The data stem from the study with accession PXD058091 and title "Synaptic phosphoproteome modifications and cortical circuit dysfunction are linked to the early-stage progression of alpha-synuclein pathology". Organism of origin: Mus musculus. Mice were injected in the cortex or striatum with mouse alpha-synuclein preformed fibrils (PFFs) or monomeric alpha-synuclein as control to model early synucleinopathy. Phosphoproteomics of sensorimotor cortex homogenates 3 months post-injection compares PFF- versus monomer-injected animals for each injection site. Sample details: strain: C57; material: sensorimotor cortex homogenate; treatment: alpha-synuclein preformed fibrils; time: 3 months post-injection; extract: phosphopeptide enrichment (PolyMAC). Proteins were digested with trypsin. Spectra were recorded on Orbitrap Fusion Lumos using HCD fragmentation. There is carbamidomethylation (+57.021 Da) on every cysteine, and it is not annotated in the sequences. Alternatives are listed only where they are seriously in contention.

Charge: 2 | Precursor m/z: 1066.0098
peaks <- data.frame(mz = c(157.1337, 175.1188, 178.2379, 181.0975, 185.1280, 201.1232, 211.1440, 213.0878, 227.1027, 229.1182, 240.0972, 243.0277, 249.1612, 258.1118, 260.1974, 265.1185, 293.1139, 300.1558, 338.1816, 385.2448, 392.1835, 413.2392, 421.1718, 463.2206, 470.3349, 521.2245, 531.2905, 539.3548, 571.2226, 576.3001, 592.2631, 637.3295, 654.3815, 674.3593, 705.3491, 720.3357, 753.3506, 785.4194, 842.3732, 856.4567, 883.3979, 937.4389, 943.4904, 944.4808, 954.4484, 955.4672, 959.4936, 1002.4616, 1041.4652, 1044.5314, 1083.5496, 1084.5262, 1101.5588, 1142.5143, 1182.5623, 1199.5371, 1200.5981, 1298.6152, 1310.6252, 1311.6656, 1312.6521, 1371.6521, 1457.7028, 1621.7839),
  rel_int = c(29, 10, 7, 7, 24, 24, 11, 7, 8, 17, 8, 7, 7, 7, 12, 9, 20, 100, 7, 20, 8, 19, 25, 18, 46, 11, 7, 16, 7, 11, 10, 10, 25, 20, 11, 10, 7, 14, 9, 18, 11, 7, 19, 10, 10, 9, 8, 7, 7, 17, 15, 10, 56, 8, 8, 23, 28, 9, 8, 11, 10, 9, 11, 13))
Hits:
* AIDIYEQVGTSAMDS[Phospho]PLLK [99%]
Modified residues: phosphorylation on S15 | Formula: C90H148N21O34PS | Monoisotopic mass: 2129.9956 Da | Bonds covered: 14 of 18 | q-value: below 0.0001 | Protein match: Alpha-soluble NSF attachment protein (Napa, Q9DB05) | Protein positions: 181-199 | Organism: Mus musculus | Measured neutral mass: 2130.005 Da | Residues whose order the peaks leave open: A1-I2, M13-D14, P16-L17, L18-K19
Annotation: y2 (260.1974); y4 (470.3349); y5 (637.3295); y7 (883.3979); y8 (954.4484); y9 (1041.4652); y10 (1142.5143); y11 (1199.5371); y12 (1298.6152); b2 (185.1280); b3 (300.1558); b4 (413.2392); b5 (576.3001); b6 (705.3491); y5-H3PO4 (539.3548); y6-H3PO4 (654.3815); y7-H3PO4 (785.4194); y8-H3PO4 (856.4567); y9-H3PO4 (943.4904); y10-H3PO4 (1044.5314); y11-H3PO4 (1101.5588); a2 (157.1337); a4 (385.2448); int(ID-CO) (201.1232); int(PL) (211.1440); int(ID) (229.1182); int(YE-CO) (265.1185); int(YE) (293.1139); int(DIY) (392.1835); int(YEQ) (421.1718); int(DIYE) (521.2245)